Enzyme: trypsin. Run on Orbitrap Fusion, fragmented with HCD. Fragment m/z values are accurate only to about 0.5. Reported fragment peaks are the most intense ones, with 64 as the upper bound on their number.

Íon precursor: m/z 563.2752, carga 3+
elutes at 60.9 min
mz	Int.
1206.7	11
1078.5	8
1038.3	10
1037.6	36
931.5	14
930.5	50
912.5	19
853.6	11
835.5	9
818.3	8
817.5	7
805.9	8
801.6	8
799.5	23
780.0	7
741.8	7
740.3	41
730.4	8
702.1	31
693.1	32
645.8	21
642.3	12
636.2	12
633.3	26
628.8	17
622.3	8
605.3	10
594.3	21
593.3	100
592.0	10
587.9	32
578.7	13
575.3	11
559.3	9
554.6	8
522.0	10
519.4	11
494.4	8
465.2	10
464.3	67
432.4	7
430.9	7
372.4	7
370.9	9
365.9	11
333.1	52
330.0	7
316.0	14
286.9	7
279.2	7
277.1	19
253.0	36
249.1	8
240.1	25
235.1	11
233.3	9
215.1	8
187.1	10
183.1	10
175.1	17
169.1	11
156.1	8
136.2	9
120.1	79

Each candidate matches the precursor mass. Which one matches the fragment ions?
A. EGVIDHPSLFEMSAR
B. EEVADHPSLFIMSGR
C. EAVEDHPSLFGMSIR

A, peptide EGVIDHPSLFEMSAR.

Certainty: confident
Assigned peaks:
593.3  y5
120.1  imm F
464.3  y4
333.1  y3
740.3  y6
1037.6  y9
587.9  y10^2
702.1  y12^2
633.3  b6-H2O
645.8  y11^2
594.3  y5+i
175.1  y1
575.3  y5-H2O
169.1  b2-H2O
853.6  y7
519.4  y9^2
465.2  y4+i
187.1  b2
370.9  y6^2
835.5  b8 or y7-H2O
730.4  b7-H2O
817.5  b8-H2O
430.9  y11^3
780.0  y14^2